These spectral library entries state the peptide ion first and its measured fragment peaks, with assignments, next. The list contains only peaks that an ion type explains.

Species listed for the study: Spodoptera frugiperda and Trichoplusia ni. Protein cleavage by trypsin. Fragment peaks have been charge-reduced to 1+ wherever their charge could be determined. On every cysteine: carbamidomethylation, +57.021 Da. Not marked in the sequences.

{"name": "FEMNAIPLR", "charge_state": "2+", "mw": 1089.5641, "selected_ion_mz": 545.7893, "msms": [[943.509, 24, "y8"], [814.461, 100, "y7"], [797.443, 4, "y7-NH3"], [683.422, 51, "y6"], [666.396, 3, "y6-NH3"], [593.238, 4, "b5"], [569.378, 28, "y5"], [498.346, 19, "y4"], [385.258, 47, "y3"], [368.229, 9, "y3-NH3"], [317.130, 3, "int. MNA"], [277.119, 51, "b2"], [249.124, 49, "a2"], [246.091, 2, "int. MN"], [175.119, 9, "y1"], [120.081, 40, "imm. F"]]}
Probability: 0.99

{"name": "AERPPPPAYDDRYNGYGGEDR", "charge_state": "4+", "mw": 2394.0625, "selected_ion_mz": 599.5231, "msms": [[2194.990, 3, "y19"], [1844.787, 9, "y16"], [1747.733, 100, "y15"], [1730.717, 11, "y15-NH3"], [1699.781, 12, "b15"], [1650.680, 39, "y14"], [1579.644, 47, "y13"], [1416.582, 14, "y12"], [1301.551, 28, "y11"], [816.439, 7, "b8"], [788.448, 2, "a8"], [781.816, 2, "y13-NH3++"], [648.348, 23, "b6"], [595.020, 1, "precursor-H2O++++"], [593.772, 7, "y10++"], [551.294, 28, "b5"], [533.234, 11, "y5"], [523.299, 36, "a5"], [454.241, 27, "b4"], [408.723, 2, "b8++"], [373.204, 5, "b7++"], [357.189, 4, "b3"], [290.147, 5, "y2"], [175.119, 6, "y1"], [169.097, 19, "int. PA"], [141.103, 9, "int. PA-CO"], [136.076, 10, "imm. Y"]]}
Probability: 0.99